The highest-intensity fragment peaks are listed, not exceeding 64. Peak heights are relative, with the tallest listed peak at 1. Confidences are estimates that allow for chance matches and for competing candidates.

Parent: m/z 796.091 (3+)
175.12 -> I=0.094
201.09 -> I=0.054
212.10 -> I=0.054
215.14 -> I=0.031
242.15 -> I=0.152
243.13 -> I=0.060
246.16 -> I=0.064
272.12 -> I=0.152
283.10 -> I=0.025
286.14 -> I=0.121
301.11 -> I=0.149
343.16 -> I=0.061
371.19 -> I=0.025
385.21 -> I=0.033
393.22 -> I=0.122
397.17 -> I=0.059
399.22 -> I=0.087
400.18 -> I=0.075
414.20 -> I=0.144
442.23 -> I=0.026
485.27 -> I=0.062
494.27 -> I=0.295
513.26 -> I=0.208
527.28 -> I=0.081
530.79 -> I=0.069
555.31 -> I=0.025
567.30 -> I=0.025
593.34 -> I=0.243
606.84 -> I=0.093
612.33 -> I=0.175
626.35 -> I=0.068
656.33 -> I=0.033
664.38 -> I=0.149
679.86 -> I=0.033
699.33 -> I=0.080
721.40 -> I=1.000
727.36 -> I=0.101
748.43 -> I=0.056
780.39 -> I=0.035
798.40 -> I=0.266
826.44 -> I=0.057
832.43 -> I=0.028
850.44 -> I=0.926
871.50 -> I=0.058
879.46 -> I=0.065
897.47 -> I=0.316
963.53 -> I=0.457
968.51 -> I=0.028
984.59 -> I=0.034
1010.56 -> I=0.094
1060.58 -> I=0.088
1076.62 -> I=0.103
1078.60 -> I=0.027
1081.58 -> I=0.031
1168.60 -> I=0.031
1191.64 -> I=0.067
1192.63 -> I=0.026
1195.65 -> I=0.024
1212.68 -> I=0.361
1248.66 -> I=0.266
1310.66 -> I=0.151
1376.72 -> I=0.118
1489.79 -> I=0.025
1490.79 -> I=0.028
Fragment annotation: y1 +R (175.12), y2 +A (246.16), y3 +F (393.22), y4 +T (494.27), y5 +V (593.34), y6 +A (664.38), y7 +G (721.40), y8 +E (850.44), y9 +L (963.53), y10 +L (1076.62), y11 +D (1191.64), y12 +G (1248.66), y13 +Q (1376.72), y14 +I (1489.79), b3 +AAE (272.12), b4 +A (343.16), b5 +G (400.18), b6 +L (513.26), b7 +V (612.33), b8 +D (727.36), b9 +A (798.40), b10 +V (897.47), b11 +I (1010.56), b14 +QGD (1310.66), y8-H2O (832.43), y13-H2O++ (679.86), b9-H2O (780.39), b10-H2O (879.46), a6 (485.27), AE internal (201.09), LE-CO internal (215.14), IQ internal (242.15), LE internal (243.13), VDA internal (286.14), QGD internal (301.11), EAGL internal (371.19), GLVD internal (385.21), LVDA internal (399.22), IQGD internal (414.20), y14 isotope (1490.79)
Ranking:
* AAEAGLVDAVIQGDLLEGAVTFAR	firm
Chemical formula: C105H172N28O35
Calculated monoisotopic mass: 2385.2540 Da
Share of listed intensity explained: 82%
Protein match: 3-hydroxyacyl-CoA dehydrogenase (Pden_4792, A1BBF9)
Residues: 162-185
Species: Paracoccus denitrificans
Residues whose order the peaks leave open: A1-E3

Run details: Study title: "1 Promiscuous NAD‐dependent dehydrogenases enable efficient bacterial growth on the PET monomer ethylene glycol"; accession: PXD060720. Species: Paracoccus denitrificans SD1. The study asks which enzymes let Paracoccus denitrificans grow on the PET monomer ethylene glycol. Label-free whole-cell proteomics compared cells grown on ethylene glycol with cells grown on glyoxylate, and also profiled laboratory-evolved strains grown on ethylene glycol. The sample: material: cells. Digestion protease: trypsin. Spectra were acquired by HCD fragmentation; the instrument was Orbitrap Exploris 480.